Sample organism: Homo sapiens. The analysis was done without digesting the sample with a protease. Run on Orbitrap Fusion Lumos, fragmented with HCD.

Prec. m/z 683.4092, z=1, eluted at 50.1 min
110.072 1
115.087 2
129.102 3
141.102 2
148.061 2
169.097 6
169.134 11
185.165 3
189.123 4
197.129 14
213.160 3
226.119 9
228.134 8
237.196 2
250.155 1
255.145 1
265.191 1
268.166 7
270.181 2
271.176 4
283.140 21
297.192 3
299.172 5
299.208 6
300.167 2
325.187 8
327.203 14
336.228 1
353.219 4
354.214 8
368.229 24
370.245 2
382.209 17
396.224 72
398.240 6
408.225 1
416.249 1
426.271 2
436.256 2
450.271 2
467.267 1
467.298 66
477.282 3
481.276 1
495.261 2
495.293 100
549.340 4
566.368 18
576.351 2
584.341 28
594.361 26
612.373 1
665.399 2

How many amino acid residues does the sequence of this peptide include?
8 residues.

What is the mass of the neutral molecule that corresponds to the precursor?
Evaluating 1 × (m/z − 1.00728) gives 682.402 Da.

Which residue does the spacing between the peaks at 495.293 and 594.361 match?
The match is valine (V): gap 99.068, residue mass 99.068.

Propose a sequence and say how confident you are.
* VPAGGLVA (prob. 0.98)

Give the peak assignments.
int. PA-CO at 141.102 | int. PA at 169.097 | a2 at 169.134 | int. LV-CO at 185.165 | y2 at 189.123 | b2 at 197.129 | int. LV at 213.160 | int. PAG at 226.119 | int. GGL at 228.134 | b3 at 268.166 | int. GLV at 270.181 | int. PAGG at 283.140 | a4 at 297.192 | int. AGGL at 299.172 | b4 at 325.187 | int. GGLV at 327.203 | a5 at 354.214 | b5 at 382.209 | int. PAGGL at 396.224 | y5 at 416.249 | a6 at 467.298 | b6-H2O at 477.282 | b6 at 495.293 | a7 at 566.368 | b7-H2O at 576.351 | y7 at 584.341 | b7 at 594.361 | parent-H2O at 665.399

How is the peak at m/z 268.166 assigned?
m/z 268.166 is due to b3, that is, the first 3 residues (VPA), charge 1+.

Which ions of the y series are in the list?
y2, y5 and y7.

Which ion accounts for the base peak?
Peak at m/z 495.293, assigned b6: the first 6 residues (VPAGGL), charge 1+.

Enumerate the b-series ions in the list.
b2, b3, b4, b5, b6 and b7.